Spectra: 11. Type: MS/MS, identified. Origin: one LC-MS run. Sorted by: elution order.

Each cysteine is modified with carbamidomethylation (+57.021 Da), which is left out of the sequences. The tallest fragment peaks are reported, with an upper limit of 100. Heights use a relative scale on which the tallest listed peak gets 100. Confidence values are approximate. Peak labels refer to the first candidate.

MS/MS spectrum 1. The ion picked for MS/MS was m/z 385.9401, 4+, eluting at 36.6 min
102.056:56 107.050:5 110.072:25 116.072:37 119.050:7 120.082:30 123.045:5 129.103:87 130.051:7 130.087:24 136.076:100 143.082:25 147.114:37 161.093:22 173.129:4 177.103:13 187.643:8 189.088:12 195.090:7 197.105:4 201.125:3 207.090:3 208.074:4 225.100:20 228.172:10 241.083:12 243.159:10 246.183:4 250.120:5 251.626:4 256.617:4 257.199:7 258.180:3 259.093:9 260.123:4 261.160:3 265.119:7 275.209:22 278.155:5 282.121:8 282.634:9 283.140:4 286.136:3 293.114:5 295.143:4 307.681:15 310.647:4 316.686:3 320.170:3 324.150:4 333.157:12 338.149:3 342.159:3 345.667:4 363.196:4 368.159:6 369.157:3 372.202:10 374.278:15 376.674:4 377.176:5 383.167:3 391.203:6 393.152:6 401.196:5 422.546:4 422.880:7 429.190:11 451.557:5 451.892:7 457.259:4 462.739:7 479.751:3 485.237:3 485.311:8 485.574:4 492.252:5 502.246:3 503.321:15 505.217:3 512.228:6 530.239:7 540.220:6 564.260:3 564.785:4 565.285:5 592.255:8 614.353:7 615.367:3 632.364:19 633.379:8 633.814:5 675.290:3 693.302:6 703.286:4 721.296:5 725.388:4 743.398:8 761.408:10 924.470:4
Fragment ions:
m/z 102.056: imm(E)
m/z 110.072: imm(H)
m/z 120.082: imm(F)
m/z 129.103: y_1-H2O+
m/z 130.087: y_1-NH3+
m/z 136.076: imm(Y)
m/z 147.114: y_1+
m/z 161.093: a_2+
m/z 187.643: y_3++
m/z 189.088: b_2+
m/z 195.090: internal-HG
m/z 197.105: internal-SH-CO
m/z 207.090: internal-SH-H2O
m/z 225.100: internal-SH
m/z 228.172: internal-VK
m/z 241.083: internal-EE-H2O
m/z 243.159: y_4-H2O++
m/z 257.199: y_2-H2O+
m/z 258.180: y_2-NH3+
m/z 259.093: internal-EE
m/z 265.119: internal-YE-CO
m/z 275.209: y_2+
m/z 282.121: internal-SHG
m/z 293.114: internal-YE
m/z 307.681: y_5-H2O++
m/z 316.686: y_5++
m/z 342.159: internal-HGF
m/z 368.159: internal-GFY
m/z 372.202: y_6-H2O++
m/z 374.278: y_3+
m/z 383.167: internal-TSHG
m/z 422.546: y_10+++
m/z 429.190: internal-SHGF
m/z 451.557: y_11+++
m/z 451.892: y_11+++ isotope
m/z 462.739: y_7++
m/z 485.237: y_12+++
m/z 485.311: y_4-H2O+
m/z 485.574: y_12+++ isotope
m/z 503.321: y_4+
m/z 564.785: y_9++
m/z 565.285: y_9++ isotope
m/z 614.353: y_5-H2O+
m/z 632.364: y_5+
m/z 743.398: y_6-H2O+
m/z 761.408: y_6+
m/z 924.470: y_7+
Peptide candidates:
- STSHGFYEEEVKK: confident, 99%
Share of listed intensity explained: 69%
Organism: Homo sapiens

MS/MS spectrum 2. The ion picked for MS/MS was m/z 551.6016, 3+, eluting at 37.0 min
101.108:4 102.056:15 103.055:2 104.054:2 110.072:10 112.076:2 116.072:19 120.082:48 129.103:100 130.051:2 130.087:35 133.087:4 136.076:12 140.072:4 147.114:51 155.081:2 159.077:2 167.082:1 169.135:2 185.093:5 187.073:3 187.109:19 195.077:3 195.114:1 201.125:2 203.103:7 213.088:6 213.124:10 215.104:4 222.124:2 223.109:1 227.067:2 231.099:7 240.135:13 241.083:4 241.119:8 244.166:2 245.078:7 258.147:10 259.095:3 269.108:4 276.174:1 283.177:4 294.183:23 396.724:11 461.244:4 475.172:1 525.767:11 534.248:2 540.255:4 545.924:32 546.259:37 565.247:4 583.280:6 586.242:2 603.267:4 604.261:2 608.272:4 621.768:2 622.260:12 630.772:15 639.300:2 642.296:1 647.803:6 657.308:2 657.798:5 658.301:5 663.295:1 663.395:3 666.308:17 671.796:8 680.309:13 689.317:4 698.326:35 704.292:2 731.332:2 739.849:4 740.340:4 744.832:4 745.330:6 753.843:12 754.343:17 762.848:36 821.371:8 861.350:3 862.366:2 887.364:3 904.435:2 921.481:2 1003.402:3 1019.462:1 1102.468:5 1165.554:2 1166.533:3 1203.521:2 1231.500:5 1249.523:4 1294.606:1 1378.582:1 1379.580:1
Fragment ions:
m/z 101.108: a_1+
m/z 102.056: imm(E)
m/z 120.082: imm(F)
m/z 129.103: y_1-H2O+
m/z 130.087: y_1-NH3+
m/z 147.114: y_1+
m/z 203.103: internal-ET-CO
m/z 213.088: internal-ET-H2O
m/z 227.067: internal-ED-H2O
m/z 231.099: internal-ET
m/z 240.135: b_2-H2O+
m/z 241.083: internal-EE-H2O
m/z 241.119: b_2-NH3+
m/z 245.078: internal-ED
m/z 258.147: b_2+
m/z 259.095: internal-EE
m/z 276.174: y_2-H2O+
m/z 294.183: y_2+
m/z 396.724: y_6++
m/z 461.244: y_7++
m/z 475.172: internal-ETED
m/z 525.767: y_8++
m/z 545.924: precursor-NH3+++
m/z 546.259: precursor-NH3+++ isotope
m/z 583.280: y_9++
m/z 586.242: b_5-NH3+
m/z 603.267: b_5+
m/z 621.768: b_10-H2O++
m/z 622.260: b_10-NH3++
m/z 630.772: b_10++
m/z 647.803: y_10++
m/z 663.395: y_5+
m/z 671.796: b_11-NH3++
m/z 680.309: b_11++
m/z 689.317: y_11-H2O++
m/z 698.326: y_11++
m/z 744.832: b_12-H2O++
m/z 745.330: b_12-NH3++
m/z 753.843: b_12++
m/z 754.343: b_12++ isotope
m/z 762.848: y_12++
m/z 861.350: b_7+
m/z 921.481: y_7+
m/z 1165.554: y_9+
m/z 1294.606: y_10+
Peptide candidates:
- KETEDEEERNVFK: confident, 99%
Share of listed intensity explained: 74%
Organism: Homo sapiens

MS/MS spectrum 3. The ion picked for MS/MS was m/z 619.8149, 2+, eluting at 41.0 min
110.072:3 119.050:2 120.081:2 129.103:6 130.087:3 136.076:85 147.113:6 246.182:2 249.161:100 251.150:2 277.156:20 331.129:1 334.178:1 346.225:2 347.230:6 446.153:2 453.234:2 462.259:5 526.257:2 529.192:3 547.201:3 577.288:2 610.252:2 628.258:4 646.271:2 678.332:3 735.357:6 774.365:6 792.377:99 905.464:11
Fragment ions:
m/z 129.103: y_1-H2O+
m/z 130.087: y_1-NH3+
m/z 136.076: imm(Y)
m/z 147.113: y_1+
m/z 246.182: y_2+
m/z 249.161: internal-YL-CO
m/z 277.156: internal-YL
m/z 331.129: internal-GGTD
m/z 334.178: b_2+
m/z 347.230: y_3+
m/z 453.234: y_9++
m/z 462.259: y_4+
m/z 526.257: y_10-NH3++
m/z 577.288: y_5+
m/z 678.332: y_6+
m/z 735.357: y_7+
m/z 774.365: y_8-H2O+
m/z 792.377: y_8+
m/z 905.464: y_9+
Peptide candidates:
- [+42.0106]-KYLGGTDDTVK: probable, 90%
Share of listed intensity explained: 93%
Organism: Homo sapiens

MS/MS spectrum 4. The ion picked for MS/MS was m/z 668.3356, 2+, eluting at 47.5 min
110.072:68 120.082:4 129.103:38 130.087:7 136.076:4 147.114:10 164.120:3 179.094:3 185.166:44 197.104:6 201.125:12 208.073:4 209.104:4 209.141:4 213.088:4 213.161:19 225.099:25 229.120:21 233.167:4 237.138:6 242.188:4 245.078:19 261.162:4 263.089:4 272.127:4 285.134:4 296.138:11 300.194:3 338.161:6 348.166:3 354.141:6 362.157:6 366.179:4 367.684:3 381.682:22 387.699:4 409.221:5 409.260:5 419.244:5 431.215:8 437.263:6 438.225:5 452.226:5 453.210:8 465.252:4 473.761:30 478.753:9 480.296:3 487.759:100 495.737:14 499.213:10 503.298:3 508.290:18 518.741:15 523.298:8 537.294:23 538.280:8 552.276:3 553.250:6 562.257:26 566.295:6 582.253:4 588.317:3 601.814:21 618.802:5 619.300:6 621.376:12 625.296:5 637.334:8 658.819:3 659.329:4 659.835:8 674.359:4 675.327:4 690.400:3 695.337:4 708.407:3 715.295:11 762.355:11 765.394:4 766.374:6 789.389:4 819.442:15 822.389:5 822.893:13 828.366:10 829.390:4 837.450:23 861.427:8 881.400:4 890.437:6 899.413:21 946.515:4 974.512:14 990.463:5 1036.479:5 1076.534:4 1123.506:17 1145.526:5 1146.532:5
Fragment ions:
m/z 110.072: imm(H)
m/z 185.166: a_2+
m/z 197.104: internal-SH-CO
m/z 201.125: internal-IS
m/z 209.104: internal-HA
m/z 209.141: internal-HV-CO
m/z 213.161: b_2+
m/z 225.099: internal-SH
m/z 229.120: internal-VE
m/z 237.138: internal-HV
m/z 245.078: y_2-H2O+
m/z 263.089: y_2+
m/z 296.138: internal-SHA
m/z 300.194: b_3+
m/z 348.166: internal-EHV-H2O
m/z 354.141: internal-SEH
m/z 362.157: y_3+
m/z 366.179: internal-EHV
m/z 409.221: internal-ISHA
m/z 419.244: b_4-H2O+
m/z 453.210: internal-SEHV
m/z 478.753: b_9-H2O++
m/z 480.296: a_5+
m/z 487.759: b_9++
m/z 499.213: y_4+
m/z 508.290: b_5+
m/z 518.741: y_9++
m/z 537.294: b_10++
m/z 553.250: y_10-H2O++
m/z 562.257: y_10++
m/z 601.814: b_11++
m/z 618.802: y_11++
m/z 619.300: y_11++ isotope
m/z 621.376: b_6+
m/z 659.329: precursor-H2O++
m/z 690.400: b_7-H2O+
m/z 708.407: b_7+
m/z 715.295: y_6+
m/z 819.442: b_8-H2O+
m/z 837.450: b_8+
m/z 881.400: y_8-H2O+
m/z 899.413: y_8+
m/z 946.515: a_9+
m/z 974.512: b_9+
m/z 1036.479: y_9+
m/z 1123.506: y_10+
Peptide candidates:
- VISHAISEHVED: confident, 99%
Share of listed intensity explained: 64%
Organism: Homo sapiens

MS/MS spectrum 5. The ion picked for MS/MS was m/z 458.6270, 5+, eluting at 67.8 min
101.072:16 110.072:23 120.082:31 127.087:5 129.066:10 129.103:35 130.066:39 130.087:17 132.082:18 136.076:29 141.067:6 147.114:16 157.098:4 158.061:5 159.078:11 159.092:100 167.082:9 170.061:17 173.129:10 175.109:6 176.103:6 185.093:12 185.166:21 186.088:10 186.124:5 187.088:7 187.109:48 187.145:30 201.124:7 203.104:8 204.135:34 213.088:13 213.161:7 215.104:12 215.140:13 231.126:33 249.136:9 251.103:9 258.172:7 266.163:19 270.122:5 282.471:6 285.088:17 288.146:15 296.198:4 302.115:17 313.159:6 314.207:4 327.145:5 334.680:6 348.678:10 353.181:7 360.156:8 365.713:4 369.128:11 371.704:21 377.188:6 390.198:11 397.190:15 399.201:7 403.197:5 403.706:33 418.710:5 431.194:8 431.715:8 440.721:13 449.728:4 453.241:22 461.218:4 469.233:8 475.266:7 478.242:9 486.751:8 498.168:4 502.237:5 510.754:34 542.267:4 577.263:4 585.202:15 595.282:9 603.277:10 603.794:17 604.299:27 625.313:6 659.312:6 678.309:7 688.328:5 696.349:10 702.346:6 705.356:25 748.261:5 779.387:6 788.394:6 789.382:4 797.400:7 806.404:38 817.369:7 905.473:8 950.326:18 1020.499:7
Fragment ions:
m/z 101.072: imm(Q)
m/z 110.072: imm(H)
m/z 120.082: imm(F)
m/z 129.103: y_1-H2O+
m/z 130.087: y_1-NH3+
m/z 141.067: internal-TG-H2O
m/z 147.114: y_1+
m/z 159.078: internal-TG
m/z 159.092: y_4+++
m/z 173.129: internal-VT-CO
m/z 175.109: internal-TT-CO
m/z 185.093: internal-PD-CO
m/z 186.088: internal-GQ
m/z 186.124: y_2-H2O+
m/z 187.109: y_2-NH3+
m/z 201.124: internal-VT
m/z 203.104: internal-TT
m/z 204.135: y_2+
m/z 213.088: internal-PD
m/z 215.104: internal-DV
m/z 249.136: b_2-NH3+
m/z 266.163: b_2+
m/z 302.115: internal-WD
m/z 313.159: b_5++
m/z 348.678: b_6++
m/z 353.181: y_6++
m/z 360.156: internal-PDF
m/z 390.198: b_7-H2O++
m/z 399.201: b_7++
m/z 403.706: y_7++
m/z 431.194: internal-PDFA
m/z 440.721: b_8-H2O++
m/z 449.728: b_8++
m/z 453.241: y_8++
m/z 461.218: b_4-NH3+
m/z 469.233: b_9-H2O++
m/z 475.266: y_4+
m/z 478.242: b_4+
m/z 502.237: y_9-NH3++
m/z 510.754: y_9++
m/z 542.267: b_10++
m/z 595.282: y_10-NH3++
m/z 603.794: y_10++
m/z 625.313: b_5+
m/z 659.312: y_11-NH3++
m/z 688.328: y_6-NH3+
m/z 696.349: b_6+
m/z 705.356: y_6+
m/z 779.387: b_7-H2O+
m/z 788.394: y_7-H2O+
m/z 789.382: y_7-NH3+
m/z 797.400: b_7+
m/z 806.404: y_7+
m/z 905.473: y_8+
m/z 1020.499: y_9+
Peptide candidates:
- KHPDFATTGQWDVTTERDGK: confident, 99%
Share of listed intensity explained: 61%
Organism: Homo sapiens

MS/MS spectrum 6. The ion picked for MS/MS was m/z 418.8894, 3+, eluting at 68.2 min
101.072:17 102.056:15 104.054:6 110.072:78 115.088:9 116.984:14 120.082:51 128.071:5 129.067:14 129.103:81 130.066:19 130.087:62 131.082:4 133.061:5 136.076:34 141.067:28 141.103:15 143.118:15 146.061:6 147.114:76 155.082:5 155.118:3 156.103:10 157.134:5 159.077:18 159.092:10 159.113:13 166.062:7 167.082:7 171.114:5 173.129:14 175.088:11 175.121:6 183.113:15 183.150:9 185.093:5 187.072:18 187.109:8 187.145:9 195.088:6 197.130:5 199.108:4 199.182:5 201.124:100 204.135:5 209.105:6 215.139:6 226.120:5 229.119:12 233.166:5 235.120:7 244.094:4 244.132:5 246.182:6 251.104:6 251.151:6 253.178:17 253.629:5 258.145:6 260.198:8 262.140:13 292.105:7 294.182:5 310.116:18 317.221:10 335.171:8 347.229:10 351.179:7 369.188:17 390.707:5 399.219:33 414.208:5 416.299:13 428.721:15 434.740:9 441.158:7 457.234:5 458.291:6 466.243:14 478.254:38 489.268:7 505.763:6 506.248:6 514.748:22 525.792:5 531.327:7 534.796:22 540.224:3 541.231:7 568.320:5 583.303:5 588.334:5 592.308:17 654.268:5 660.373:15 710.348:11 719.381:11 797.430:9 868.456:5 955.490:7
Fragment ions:
m/z 102.056: imm(E)
m/z 110.072: imm(H)
m/z 129.103: y_1-H2O+
m/z 130.087: y_1-NH3+
m/z 147.114: y_1+
m/z 159.077: a_2+
m/z 187.072: b_2+
m/z 260.198: y_2+
m/z 390.707: y_6-NH3++
m/z 399.219: y_6++
m/z 416.299: y_3+
m/z 434.740: y_7++
m/z 478.254: y_8++
m/z 525.792: y_9-H2O++
m/z 531.327: y_4+
m/z 534.796: y_9++
m/z 583.303: y_10-H2O++
m/z 592.308: y_10++
m/z 660.373: y_5+
m/z 797.430: y_6+
Peptide candidates:
- ADISAHEDRLK: confident, 99%
Share of listed intensity explained: 38%
Organism: Homo sapiens

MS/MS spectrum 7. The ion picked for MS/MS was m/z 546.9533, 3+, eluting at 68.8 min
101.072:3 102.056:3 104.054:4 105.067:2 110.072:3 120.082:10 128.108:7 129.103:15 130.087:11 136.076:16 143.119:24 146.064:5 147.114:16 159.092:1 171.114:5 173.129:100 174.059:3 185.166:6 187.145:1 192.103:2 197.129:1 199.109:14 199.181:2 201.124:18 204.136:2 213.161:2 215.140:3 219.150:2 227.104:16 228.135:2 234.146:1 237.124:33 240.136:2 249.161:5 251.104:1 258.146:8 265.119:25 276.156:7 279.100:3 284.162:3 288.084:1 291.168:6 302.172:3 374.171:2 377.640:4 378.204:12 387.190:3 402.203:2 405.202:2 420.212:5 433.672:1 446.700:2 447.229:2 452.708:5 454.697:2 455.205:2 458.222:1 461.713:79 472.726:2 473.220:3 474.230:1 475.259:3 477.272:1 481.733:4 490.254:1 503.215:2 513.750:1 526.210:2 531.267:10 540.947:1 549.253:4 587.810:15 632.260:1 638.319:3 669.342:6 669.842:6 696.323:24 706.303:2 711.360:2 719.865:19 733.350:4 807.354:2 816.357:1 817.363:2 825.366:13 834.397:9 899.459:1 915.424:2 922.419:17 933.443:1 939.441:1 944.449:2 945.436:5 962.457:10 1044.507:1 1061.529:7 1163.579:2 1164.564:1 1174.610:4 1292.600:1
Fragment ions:
m/z 101.072: imm(Q)
m/z 102.056: imm(E)
m/z 129.103: y_1-H2O+
m/z 130.087: y_1-NH3+
m/z 136.076: imm(Y)
m/z 147.114: y_1+
m/z 173.129: a_2+
m/z 185.166: internal-LV-CO
m/z 187.145: internal-IT-CO
m/z 197.129: internal-IT-H2O
m/z 201.124: b_2+
m/z 213.161: internal-LV
m/z 215.140: internal-IT
m/z 228.135: internal-VQ
m/z 237.124: internal-TY-CO
m/z 258.146: y_2-H2O+
m/z 265.119: internal-TY
m/z 276.156: y_2+
m/z 284.162: b_3-H2O+
m/z 302.172: b_3+
m/z 378.204: internal-ITY
m/z 387.190: y_3-H2O+
m/z 405.202: y_3+
m/z 447.229: b_4-H2O+
m/z 472.726: y_8-H2O++
m/z 473.220: y_8-NH3++
m/z 477.272: internal-TYLV
m/z 481.733: y_8++
m/z 531.267: y_9++
m/z 540.947: precursor-H2O+++
m/z 587.810: y_10++
m/z 669.342: y_11++
m/z 669.842: y_11++ isotope
m/z 719.865: y_12++
m/z 733.350: y_6+
m/z 834.397: y_7+
m/z 944.449: y_8-H2O+
m/z 945.436: y_8-NH3+
m/z 962.457: y_8+
m/z 1044.507: y_9-NH3+
m/z 1061.529: y_9+
m/z 1174.610: y_10+
Peptide candidates:
- SITYLVQTGRDEEK: confident, 99%
Share of listed intensity explained: 56%
Organism: Homo sapiens

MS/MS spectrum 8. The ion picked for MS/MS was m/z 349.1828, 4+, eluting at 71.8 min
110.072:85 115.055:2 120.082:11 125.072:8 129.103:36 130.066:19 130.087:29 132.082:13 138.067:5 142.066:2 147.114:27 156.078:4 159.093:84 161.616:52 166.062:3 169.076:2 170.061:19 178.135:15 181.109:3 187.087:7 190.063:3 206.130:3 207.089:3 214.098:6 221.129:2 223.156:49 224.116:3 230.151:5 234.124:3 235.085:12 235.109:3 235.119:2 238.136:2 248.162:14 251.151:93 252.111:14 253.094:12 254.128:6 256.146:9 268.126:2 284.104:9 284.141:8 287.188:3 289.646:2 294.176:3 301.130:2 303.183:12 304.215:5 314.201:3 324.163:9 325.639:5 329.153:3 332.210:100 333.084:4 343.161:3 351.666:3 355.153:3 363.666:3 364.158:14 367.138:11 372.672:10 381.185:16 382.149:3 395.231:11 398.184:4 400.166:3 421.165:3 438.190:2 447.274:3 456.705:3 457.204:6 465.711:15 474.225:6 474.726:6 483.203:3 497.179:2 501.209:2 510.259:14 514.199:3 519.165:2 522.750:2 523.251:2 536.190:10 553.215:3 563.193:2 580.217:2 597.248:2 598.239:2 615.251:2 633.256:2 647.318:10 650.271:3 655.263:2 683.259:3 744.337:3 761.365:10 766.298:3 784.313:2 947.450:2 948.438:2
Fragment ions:
m/z 110.072: imm(H)
m/z 120.082: imm(F)
m/z 129.103: y_1-H2O+
m/z 130.087: y_1-NH3+
m/z 147.114: y_1+
m/z 159.093: imm(W)
m/z 223.156: a_2+
m/z 224.116: internal-NH-CO
m/z 230.151: y_2-H2O+
m/z 248.162: y_2+
m/z 251.151: b_2+
m/z 252.111: internal-NH
m/z 253.094: internal-HD
m/z 256.146: internal-PW-CO
m/z 284.141: internal-PW
m/z 301.130: internal-WN
m/z 324.163: y_5++
m/z 332.210: b_3-H2O+
m/z 367.138: internal-NHD
m/z 372.672: y_6-NH3++
m/z 381.185: y_6++
m/z 395.231: y_3+
m/z 398.184: internal-PWN
m/z 400.166: internal-HDF
m/z 438.190: internal-WNH
m/z 447.274: b_4+
m/z 465.711: y_7-NH3++
m/z 474.225: y_7++
m/z 474.726: y_7++ isotope
m/z 501.209: internal-HDFT
m/z 510.259: y_4+
m/z 522.750: y_8++
m/z 523.251: y_8++ isotope
m/z 553.215: internal-WNHD
m/z 647.318: y_5+
m/z 650.271: internal-PWNHD
m/z 744.337: y_6-NH3+
m/z 761.365: y_6+
m/z 947.450: y_7+
Peptide candidates:
- HLVPWNHDFTK: confident, 99%
Share of listed intensity explained: 69%
Organism: Homo sapiens

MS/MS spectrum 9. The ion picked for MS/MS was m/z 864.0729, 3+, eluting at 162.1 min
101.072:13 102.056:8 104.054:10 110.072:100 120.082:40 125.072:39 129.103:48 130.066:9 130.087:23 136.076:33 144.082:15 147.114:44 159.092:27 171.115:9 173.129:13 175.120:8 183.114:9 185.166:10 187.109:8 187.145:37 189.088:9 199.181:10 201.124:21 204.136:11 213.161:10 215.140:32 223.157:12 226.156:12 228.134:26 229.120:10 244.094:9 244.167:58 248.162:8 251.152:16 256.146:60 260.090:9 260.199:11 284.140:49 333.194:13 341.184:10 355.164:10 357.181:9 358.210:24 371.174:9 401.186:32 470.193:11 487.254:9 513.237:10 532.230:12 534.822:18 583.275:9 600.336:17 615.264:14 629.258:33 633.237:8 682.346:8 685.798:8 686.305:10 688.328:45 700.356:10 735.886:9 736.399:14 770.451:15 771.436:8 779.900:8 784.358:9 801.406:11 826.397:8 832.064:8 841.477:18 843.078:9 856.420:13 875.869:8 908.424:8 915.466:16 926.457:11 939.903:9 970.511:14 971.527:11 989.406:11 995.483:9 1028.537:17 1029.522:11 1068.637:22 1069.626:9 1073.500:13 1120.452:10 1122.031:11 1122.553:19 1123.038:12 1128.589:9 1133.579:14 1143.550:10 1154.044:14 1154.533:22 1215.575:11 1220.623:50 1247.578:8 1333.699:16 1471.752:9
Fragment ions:
m/z 102.056: imm(E)
m/z 104.054: imm(M)
m/z 110.072: imm(H)
m/z 129.103: y_1-H2O+
m/z 130.087: y_1-NH3+
m/z 136.076: imm(Y)
m/z 147.114: y_1+
m/z 159.092: imm(W)
m/z 171.115: internal-GI
m/z 173.129: internal-IS-CO
m/z 183.114: internal-IS-H2O
m/z 201.124: internal-IS
m/z 223.157: internal-HI-CO
m/z 226.156: y_2-H2O+
m/z 228.134: internal-NL
m/z 244.094: internal-EN
m/z 244.167: y_2+
m/z 251.152: internal-HI
m/z 256.146: a_2+
m/z 284.140: b_2+
m/z 341.184: y_3-NH3+
m/z 357.181: internal-ENL
m/z 358.210: y_3+
m/z 371.174: b_3+
m/z 487.254: y_4+
m/z 600.336: y_5+
m/z 629.258: b_10++
m/z 633.237: b_5+
m/z 685.798: b_11++
m/z 686.305: b_11++ isotope
m/z 735.886: y_13++
m/z 770.451: y_7+
m/z 801.406: y_14++
m/z 841.477: y_8+
m/z 970.511: y_9+
m/z 989.406: b_8+
m/z 1120.452: b_9+
m/z 1133.579: y_10+
m/z 1154.044: y_20++
m/z 1220.623: y_11+
m/z 1333.699: y_12+
Peptide candidates:
- PWSM[+15.9949]DENLMHISYEAGILENPK: confident, 99%
Share of listed intensity explained: 53%
Organism: Homo sapiens

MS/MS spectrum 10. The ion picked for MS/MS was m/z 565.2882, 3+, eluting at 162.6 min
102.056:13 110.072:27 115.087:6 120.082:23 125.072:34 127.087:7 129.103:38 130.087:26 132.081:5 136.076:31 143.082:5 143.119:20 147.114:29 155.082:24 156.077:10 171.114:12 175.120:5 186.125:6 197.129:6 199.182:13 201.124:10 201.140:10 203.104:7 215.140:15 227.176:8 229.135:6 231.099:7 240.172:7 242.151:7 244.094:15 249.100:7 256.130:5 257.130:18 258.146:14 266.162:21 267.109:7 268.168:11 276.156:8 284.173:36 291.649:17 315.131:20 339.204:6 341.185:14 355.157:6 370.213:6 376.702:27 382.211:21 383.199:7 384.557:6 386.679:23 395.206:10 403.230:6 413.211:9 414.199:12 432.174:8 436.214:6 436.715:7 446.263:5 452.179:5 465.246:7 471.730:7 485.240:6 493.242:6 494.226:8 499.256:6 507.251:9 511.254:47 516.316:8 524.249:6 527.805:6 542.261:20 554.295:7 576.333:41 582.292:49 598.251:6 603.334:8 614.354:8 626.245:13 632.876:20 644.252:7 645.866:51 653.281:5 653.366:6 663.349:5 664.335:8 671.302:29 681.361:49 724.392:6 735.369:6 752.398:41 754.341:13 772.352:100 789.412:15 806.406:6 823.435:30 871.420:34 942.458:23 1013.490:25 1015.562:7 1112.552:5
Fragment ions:
m/z 102.056: imm(E)
m/z 110.072: imm(H)
m/z 115.087: internal-AA-CO
m/z 127.087: a_2+
m/z 129.103: y_1-H2O+
m/z 130.087: y_1-NH3+
m/z 143.082: internal-AA
m/z 143.119: internal-GI-CO
m/z 147.114: y_1+
m/z 155.082: b_2+
m/z 171.114: internal-GI
m/z 201.124: internal-VT
m/z 203.104: internal-TE-CO
m/z 231.099: internal-TE
m/z 240.172: a_3+
m/z 242.151: internal-AVA
m/z 244.094: internal-NE
m/z 249.100: internal-EH-H2O
m/z 266.162: y_2-H2O+
m/z 267.109: internal-EH
m/z 268.168: b_3+
m/z 284.173: y_2+
m/z 315.131: internal-NEA
m/z 382.211: b_4+
m/z 386.679: y_6++
m/z 395.206: y_3-H2O+
m/z 414.199: internal-GINE
m/z 436.214: y_7++
m/z 471.730: y_8++
m/z 493.242: b_5-H2O+
m/z 494.226: b_5-NH3+
m/z 507.251: y_9++
m/z 511.254: b_5+
m/z 524.249: y_4-H2O+
m/z 542.261: y_4+
m/z 554.295: a_6+
m/z 582.292: b_6+
m/z 653.366: a_7+
m/z 663.349: b_7-H2O+
m/z 664.335: b_7-NH3+
m/z 671.302: y_5+
m/z 681.361: b_7+
m/z 735.369: b_8-NH3+
m/z 752.398: b_8+
m/z 754.341: y_6-H2O+
m/z 772.352: y_6+
m/z 806.406: b_9-NH3+
m/z 823.435: b_9+
m/z 871.420: y_7+
m/z 942.458: y_8+
m/z 1013.490: y_9+
Peptide candidates:
- PGINEAVAAVTEEEHK: confident, 99%
Share of listed intensity explained: 63%
Organism: Homo sapiens

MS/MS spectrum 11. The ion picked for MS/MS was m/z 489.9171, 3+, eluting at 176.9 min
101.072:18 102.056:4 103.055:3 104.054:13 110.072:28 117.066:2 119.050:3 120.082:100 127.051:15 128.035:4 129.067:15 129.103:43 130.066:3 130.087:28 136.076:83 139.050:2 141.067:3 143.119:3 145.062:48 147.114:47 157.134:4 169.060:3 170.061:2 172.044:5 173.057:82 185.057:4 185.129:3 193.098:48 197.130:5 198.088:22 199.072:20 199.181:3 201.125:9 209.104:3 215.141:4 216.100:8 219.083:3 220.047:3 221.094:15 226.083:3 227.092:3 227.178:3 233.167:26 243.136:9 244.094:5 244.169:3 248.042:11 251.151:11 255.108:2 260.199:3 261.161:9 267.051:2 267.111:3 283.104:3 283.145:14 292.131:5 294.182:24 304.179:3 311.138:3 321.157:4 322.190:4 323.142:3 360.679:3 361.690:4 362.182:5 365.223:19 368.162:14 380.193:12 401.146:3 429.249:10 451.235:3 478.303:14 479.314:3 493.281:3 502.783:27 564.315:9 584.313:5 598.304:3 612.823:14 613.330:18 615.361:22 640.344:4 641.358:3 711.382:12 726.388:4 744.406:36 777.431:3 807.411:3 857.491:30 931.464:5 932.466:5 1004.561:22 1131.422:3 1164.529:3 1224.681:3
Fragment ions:
m/z 101.072: internal-GA-CO
m/z 102.056: imm(E)
m/z 110.072: imm(H)
m/z 120.082: imm(F)
m/z 129.067: internal-GA
m/z 129.103: y_1-H2O+
m/z 130.087: y_1-NH3+
m/z 136.076: imm(Y)
m/z 145.062: a_2+
m/z 147.114: y_1+
m/z 157.134: internal-LA-CO
m/z 173.057: b_2+
m/z 185.129: internal-LA
m/z 193.098: internal-GY-CO
m/z 215.141: internal-LE-CO
m/z 216.100: a_3+
m/z 221.094: internal-GY
m/z 226.083: b_3-H2O+
m/z 233.167: internal-FL-CO
m/z 243.136: internal-LE
m/z 244.094: b_3+
m/z 251.151: internal-HL
m/z 261.161: internal-FL
m/z 267.111: internal-EH
m/z 283.104: b_4-H2O+
m/z 283.145: internal-YF-CO
m/z 292.131: internal-AGY
m/z 294.182: y_2+
m/z 311.138: internal-YF
m/z 322.190: internal-HLA
m/z 362.182: internal-LEH-H2O
m/z 365.223: y_3+
m/z 368.162: internal-GYF
m/z 380.193: internal-LEH
m/z 429.249: y_7++
m/z 451.235: internal-EHLA
m/z 478.303: y_4+
m/z 493.281: internal-LEHL
m/z 502.783: y_8++
m/z 584.313: y_9++
m/z 612.823: y_10++
m/z 613.330: y_10++ isotope
m/z 615.361: y_5+
m/z 726.388: y_6-H2O+
m/z 744.406: y_6+
m/z 857.491: y_7+
m/z 1004.561: y_8+
Peptide candidates:
- N[+0.9840]GAGYFLEHLAFK: confident, 99%
Share of listed intensity explained: 80%
Organism: Homo sapiens

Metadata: The sample is from Homo sapiens. Sample conditions: method: Q Exactive, LC-MS/MS. The data were collected using HCD fragmentation.